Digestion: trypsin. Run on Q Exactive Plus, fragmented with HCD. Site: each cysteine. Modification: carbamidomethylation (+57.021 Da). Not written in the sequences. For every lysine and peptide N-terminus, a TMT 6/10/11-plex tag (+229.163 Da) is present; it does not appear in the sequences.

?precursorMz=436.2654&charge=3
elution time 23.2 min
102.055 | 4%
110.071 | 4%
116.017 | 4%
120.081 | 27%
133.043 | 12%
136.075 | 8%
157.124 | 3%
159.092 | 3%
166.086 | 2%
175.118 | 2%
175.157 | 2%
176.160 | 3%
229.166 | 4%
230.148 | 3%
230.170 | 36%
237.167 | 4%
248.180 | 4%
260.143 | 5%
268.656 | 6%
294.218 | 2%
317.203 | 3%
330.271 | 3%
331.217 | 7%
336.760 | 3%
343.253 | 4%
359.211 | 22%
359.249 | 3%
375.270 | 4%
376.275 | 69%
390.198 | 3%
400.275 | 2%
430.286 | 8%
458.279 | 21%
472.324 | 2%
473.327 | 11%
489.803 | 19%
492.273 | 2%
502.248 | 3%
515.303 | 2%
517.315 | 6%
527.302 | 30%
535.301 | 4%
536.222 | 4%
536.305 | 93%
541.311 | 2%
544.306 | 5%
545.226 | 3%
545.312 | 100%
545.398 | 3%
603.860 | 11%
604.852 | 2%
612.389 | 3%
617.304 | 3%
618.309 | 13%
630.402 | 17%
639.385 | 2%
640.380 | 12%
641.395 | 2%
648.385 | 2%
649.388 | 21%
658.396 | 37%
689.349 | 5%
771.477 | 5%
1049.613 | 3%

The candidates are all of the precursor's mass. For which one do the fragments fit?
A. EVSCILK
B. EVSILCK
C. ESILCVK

EVSILCK, candidate B.

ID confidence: 0.99
Annotated peaks: 102.055 immonium E | 133.043 immonium C(cam) | 230.170 cleaved tag | 260.143 y2-NH3++ | 268.656 y2++ | 331.217 a1 | 359.211 b1 | 359.249 y1-NH3 | 376.275 y1 | 430.286 a2 | 458.279 b2 | 517.315 a3 | 527.302 b3-H2O | 536.305 y2 | 545.312 b3 | 630.402 a4 | 640.380 b4-H2O | 649.388 y3 | 658.396 b4 | 771.477 b5